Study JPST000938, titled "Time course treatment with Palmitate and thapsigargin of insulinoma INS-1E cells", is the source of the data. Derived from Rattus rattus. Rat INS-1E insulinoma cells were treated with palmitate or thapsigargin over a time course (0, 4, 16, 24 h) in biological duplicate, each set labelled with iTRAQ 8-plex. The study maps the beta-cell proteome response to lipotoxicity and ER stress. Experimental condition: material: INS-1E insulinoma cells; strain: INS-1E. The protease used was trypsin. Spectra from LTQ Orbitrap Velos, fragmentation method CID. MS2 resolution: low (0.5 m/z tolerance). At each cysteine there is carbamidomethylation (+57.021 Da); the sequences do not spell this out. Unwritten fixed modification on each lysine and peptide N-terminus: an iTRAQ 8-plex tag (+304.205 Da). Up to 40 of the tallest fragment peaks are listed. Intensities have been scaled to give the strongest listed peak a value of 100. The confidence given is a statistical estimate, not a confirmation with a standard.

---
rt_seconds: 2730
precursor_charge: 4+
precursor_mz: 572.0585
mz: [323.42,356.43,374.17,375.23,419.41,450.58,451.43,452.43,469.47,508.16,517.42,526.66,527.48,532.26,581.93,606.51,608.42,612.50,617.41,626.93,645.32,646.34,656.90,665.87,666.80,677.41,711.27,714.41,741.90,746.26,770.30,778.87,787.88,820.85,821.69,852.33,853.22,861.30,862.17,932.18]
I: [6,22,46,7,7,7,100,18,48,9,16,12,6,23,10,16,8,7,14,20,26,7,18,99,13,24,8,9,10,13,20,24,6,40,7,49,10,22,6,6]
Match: NLLTGETEADPEM(ox)IK
Confidence in the match: almost certain
Runners-up: none
Mods: oxidation on M13
Elemental formula: C84[13C]14H165N23[15N]2O34S
Theoretical neutral mass: 2284.2082 Da
Error: -1.4 ppm
Explained intensity: 79%
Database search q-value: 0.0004
Protein match: CLPTM1 regulator of GABA type A receptor forward trafficking (Clptm1, A0ABK0M049)
Position in protein: 230-244
Residues whose order the peaks leave open: A9-D10, P11-E12
Fragment assignments: 356.43 is y3 2+, 419.41 is b1, 451.43 is y1, 452.43 is y1 isotope, 469.47 is y5 2+, 517.42 is b7 2+, 532.26 is b2, 581.93 is b8 2+, 608.42 is b9-H2O 2+, 617.41 is b9 2+ or a3, 626.93 is y8 2+, 645.32 is b3, 646.34 is b3 isotope, 665.87 is b10-H2O 2+, 677.41 is y9 2+, 711.27 is y3, 714.41 is b11-H2O 2+, 741.90 is y10 2+, 746.26 is b4, 770.30 is y11 2+, 778.87 is b12-H2O 2+, 787.88 is b12 2+, 820.85 is y12 2+, 852.33 is b13-H2O 2+, 861.30 is b13 2+